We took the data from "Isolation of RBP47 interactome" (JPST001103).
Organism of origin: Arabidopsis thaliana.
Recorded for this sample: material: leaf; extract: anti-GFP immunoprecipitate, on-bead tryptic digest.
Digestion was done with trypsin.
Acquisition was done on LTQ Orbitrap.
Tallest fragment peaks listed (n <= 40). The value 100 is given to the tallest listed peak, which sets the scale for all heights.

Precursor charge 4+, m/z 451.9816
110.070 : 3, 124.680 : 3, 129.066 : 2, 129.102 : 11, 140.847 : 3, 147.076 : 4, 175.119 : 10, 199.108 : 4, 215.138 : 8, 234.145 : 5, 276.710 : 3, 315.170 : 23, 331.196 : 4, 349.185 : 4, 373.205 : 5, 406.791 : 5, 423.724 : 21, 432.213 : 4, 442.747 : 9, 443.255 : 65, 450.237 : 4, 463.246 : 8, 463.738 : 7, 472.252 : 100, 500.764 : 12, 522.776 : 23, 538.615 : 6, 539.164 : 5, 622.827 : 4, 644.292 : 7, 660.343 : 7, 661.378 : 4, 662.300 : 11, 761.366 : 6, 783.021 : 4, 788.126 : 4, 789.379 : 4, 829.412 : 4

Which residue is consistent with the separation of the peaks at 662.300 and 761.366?
The separation is 99.066, consistent with valine (V) at residue mass 99.068.

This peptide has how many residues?
Residue count: 16.

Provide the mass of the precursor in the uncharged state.
1803.897 Da = 4 × (m/z − 1.00728).

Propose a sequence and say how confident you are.
SSEKETVTPTSERPTR, probability 99%

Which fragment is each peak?
147.076 a2 | 175.119 y1 | 199.108 internal TP | 315.170 y8^3+ | 373.205 y6^2+ | 423.724 y7^2+ | 432.213 b4 | 463.246 y8-18^2+ | 463.738 y8-17^2+ | 472.252 y8^2+ | 522.776 y9^2+ | 622.827 y11^2+ | 644.292 b6-18 | 662.300 b6 | 761.366 b7 | 829.412 y7-17